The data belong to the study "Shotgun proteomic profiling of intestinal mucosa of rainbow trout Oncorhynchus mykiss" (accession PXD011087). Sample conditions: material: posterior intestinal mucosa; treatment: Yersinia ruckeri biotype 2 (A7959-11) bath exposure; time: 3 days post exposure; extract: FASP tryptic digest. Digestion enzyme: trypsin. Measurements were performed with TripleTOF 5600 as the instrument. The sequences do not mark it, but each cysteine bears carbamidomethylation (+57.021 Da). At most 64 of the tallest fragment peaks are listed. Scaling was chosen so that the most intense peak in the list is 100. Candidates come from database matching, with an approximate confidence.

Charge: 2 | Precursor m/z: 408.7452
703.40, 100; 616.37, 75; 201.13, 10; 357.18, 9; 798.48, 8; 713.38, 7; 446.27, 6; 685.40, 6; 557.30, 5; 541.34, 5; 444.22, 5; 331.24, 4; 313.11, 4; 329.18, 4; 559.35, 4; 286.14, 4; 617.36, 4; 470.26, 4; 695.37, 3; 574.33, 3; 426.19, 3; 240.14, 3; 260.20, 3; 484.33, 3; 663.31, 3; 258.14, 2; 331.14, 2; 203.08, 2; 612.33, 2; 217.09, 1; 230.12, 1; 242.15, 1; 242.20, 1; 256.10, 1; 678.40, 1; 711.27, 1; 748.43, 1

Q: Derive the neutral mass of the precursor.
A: First m/z − 1.00728, then × 2: 815.476 Da.

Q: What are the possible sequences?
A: LSGLDALK, 99%

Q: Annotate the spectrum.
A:
- b2, 201.13
- b3-H2O, 240.14
- b3, 258.14
- y2, 260.20
- int. GLD, 286.14
- y3, 331.24
- int. GLDA, 357.18
- y4, 446.27
- y5-H2O, 541.34
- b6, 557.30
- y5, 559.35
- y6, 616.37
- y7-H2O, 685.40
- y7, 703.40